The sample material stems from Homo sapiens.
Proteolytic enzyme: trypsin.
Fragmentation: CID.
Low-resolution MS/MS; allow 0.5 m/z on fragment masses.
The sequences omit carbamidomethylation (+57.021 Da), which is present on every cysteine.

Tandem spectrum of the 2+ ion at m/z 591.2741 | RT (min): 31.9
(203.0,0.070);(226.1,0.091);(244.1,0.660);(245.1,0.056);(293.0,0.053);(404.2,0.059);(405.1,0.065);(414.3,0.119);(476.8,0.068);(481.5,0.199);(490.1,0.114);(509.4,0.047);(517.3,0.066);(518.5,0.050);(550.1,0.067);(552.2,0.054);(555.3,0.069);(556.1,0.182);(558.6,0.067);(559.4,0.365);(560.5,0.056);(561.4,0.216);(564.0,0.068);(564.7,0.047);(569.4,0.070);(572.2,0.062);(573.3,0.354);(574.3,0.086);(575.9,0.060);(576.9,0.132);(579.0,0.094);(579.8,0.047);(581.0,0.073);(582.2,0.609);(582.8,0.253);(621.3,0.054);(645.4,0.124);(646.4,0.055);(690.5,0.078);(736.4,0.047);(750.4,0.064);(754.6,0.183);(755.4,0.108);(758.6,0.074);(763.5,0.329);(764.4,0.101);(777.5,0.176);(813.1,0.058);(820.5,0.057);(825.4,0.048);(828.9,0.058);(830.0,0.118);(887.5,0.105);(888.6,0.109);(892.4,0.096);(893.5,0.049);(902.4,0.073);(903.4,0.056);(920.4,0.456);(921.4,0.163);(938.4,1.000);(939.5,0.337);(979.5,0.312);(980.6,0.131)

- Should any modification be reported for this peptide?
  None.

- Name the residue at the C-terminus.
  K = lysine.

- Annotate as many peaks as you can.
  203.0: b2; 226.1: y2-18; 244.1: y2; 405.1: b4; 414.3: y4; 481.5: y9-18^2; 561.4: y5; 582.2: p-18^2; 621.3: b6; 690.5: y6; 777.5: y7; 825.4: b8; 892.4: y8; 893.5: y8 iso1; 920.4: b9-18; 921.4: b9-18 iso1; 938.4: b9; 939.5: b9 iso1; 979.5: y9; 980.6: y9 iso1

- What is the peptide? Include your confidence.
  SDSDSEFGIPK
How sure: 0.90

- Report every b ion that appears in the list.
  b2, b4, b6, b8 and b9.